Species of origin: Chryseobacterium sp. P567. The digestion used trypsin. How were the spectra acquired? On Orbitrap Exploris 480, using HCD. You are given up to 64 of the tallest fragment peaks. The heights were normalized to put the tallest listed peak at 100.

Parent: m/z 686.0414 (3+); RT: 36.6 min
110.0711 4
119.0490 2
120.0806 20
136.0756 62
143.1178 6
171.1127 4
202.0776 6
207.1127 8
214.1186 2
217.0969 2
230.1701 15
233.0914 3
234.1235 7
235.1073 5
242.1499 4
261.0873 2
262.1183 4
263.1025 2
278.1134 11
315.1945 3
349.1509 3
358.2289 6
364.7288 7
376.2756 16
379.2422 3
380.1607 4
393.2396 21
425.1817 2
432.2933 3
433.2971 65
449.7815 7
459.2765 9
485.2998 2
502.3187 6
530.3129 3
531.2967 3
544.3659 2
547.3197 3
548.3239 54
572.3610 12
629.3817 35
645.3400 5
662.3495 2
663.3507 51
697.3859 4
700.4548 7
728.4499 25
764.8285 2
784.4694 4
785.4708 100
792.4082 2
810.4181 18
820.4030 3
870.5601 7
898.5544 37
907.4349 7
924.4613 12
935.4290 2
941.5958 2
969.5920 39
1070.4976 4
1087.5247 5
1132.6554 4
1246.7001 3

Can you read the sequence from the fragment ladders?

Neutral precursor mass: 2055.102 Da, from m/z 686.0414 at charge 3+.

The y ladder begins at 19.018 (water plus a proton) and is read from the C-terminus:
y1 376.2756: +357.2578 = K(+229.16)
y2 433.2971: +57.0215 = G
y3 548.3239: +115.0268 = possibly D
y4 663.3507: +115.0268 = D
y5 810.4181: +147.0674 = F
y6 924.4613: +114.0432 = N
y7 1087.5247: +163.0634 = Y
Remaining mass between the last y ion and MH+: 968.58 = a gap (residues unknown)

Reading from the N-terminal end, the b series starts at a proton (1.007):
b1 358.2289: +357.2216 = Q with the terminal +229.16
b2 459.2765: +101.0476 = T
b3 572.3610: +113.0845 = L/I
b4 629.3817: +57.0207 = G
b5 728.4499: +99.0682 = V
b6 785.4708: +57.0209 = G
b7 898.5544: +113.0836 = L/I
b8 969.5920: +71.0376 = A
b9 1132.6554: +163.0634 = Y
b10 1246.7001: +114.0447 = N

Putting the steps together: (tmt)-QTLGVGLAYNFD[gap 115.0268]GK(tmt). This is not a full sequence. Leu and Ile weigh the same, so both are written L.

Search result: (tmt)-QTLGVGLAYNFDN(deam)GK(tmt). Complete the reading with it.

N(deam) accounts for the 115.0268 gap (calc. 115.027).
Peptide mass: 2055.104 Da (calculated).

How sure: very high, 99%
Peak assignments: 120.0806 [F immonium] | 136.0756 [Y immonium] | 143.1178 [int LG-CO] | 171.1127 [int LG] | 207.1127 [int AY-CO] | 214.1186 [int GVG] | 230.1701 [tag ion] | 234.1235 [int NF-CO] | 235.1073 [int AY] | 242.1499 [int GLA] | 262.1183 [int NF] | 263.1025 [int FD] | 278.1134 [int YN] | 349.1509 [int AYN] | 358.2289 [b1] | 376.2756 [y1] | 425.1817 [int YNF] | 433.2971 [y2] | 459.2765 [b2] | 530.3129 [y3-H2O] | 531.2967 [y3-NH3] | 544.3659 [a3] | 548.3239 [y3] | 572.3610 [b3] | 629.3817 [b4] | 645.3400 [y4-H2O] | 663.3507 [y4] | 700.4548 [a5] | 728.4499 [b5] | 785.4708 [b6] | 792.4082 [y5-H2O] | 810.4181 [y5] | 870.5601 [a7] | 898.5544 [b7] | 907.4349 [y6-NH3] | 924.4613 [y6] | 941.5958 [a8] | 969.5920 [b8] | 1070.4976 [y7-NH3] | 1087.5247 [y7] | 1132.6554 [b9] | 1246.7001 [b10]